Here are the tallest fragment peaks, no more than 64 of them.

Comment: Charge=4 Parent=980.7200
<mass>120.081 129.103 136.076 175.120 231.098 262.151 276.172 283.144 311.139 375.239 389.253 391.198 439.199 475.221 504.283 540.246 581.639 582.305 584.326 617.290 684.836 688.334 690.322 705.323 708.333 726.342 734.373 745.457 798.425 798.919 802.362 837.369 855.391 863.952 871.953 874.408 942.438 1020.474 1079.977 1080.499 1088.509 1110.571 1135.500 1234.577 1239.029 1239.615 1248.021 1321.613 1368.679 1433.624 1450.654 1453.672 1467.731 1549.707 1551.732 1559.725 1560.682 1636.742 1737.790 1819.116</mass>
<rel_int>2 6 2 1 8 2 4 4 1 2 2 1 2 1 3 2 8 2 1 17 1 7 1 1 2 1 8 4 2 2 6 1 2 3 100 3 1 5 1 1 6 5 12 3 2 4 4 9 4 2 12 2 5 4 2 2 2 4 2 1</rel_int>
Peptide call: TYQFLQ[Deamidated]EYLDAIKKFYQTSVESTDFANAPEESR
ID confidence: doubtful, 35%
Next best: TYQFLQEYLDAIKKFYQ[Deamidated]TSVESTDFANAPEESR - doubtful, 30%; TYQFLQEYLDAIKKFYQTSVESTDFANAPEESR at M+1 - doubtful, 25%
Taxon: Homo sapiens
Fragment ions (first sequence): 120.08 is immonium F; 136.08 is immonium Y; 175.12 is y1; 262.15 is y2; 276.17 is int. KF; 283.14 is int. FY-28; 311.14 is int. FY; 391.20 is y3; 439.20 is int. YQF; 540.25 is b4; 581.64 is b14^3+; 617.29 is y5; 688.33 is y6; 802.36 is y7; 855.39 is y8-18; 871.95 is b14^2+; 1020.47 is y9; 1135.50 is y10

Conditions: The sample was obtained from Homo sapiens. The enzyme used for digestion was trypsin. Fragmentation | HCD.